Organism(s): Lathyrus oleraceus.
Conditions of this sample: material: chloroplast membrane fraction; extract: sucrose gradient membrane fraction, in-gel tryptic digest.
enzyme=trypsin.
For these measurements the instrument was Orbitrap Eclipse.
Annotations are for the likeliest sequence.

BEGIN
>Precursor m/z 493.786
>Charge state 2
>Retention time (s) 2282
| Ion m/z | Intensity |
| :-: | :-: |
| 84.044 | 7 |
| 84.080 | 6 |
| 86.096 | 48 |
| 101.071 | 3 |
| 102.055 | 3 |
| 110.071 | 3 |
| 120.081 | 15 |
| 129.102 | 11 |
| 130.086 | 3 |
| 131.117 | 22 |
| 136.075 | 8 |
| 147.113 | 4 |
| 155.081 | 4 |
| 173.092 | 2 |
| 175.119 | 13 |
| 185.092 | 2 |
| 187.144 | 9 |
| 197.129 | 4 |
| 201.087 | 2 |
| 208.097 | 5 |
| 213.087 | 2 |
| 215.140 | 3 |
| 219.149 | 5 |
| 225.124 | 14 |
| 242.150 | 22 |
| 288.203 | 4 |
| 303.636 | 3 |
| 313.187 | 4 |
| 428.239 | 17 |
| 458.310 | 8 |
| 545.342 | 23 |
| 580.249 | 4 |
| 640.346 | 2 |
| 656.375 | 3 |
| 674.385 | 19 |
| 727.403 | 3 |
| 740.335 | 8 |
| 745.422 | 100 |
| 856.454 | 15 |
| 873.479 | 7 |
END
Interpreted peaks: 175.119 is y1 +R | 288.203 is y2 +L | 458.310 is y4 +GL | 545.342 is y5 +S | 674.385 is y6 +E | 745.422 is y7 +A | 873.479 is y8 +Q | 242.150 is b2 +LQ | 313.187 is b3 +A | 656.375 is y6-H2O | 856.454 is y8-NH3 | 428.239 is y8-H2O(2+) | 225.124 is b2-NH3 | 173.092 is AE-CO internal | 201.087 is AE internal | 84.044 is immonium E-H2O | 86.096 is immonium L/I | 101.071 is immonium Q | 102.055 is immonium E
Proposed peptide: LQAESGLLR
P(correct): 99%
Mods: none | Molecular formula: C42H75N13O14 | Backbone bonds with an ion: 7 of 8 | Observed mass: 985.557 Da | Order taken from the database: G6-L7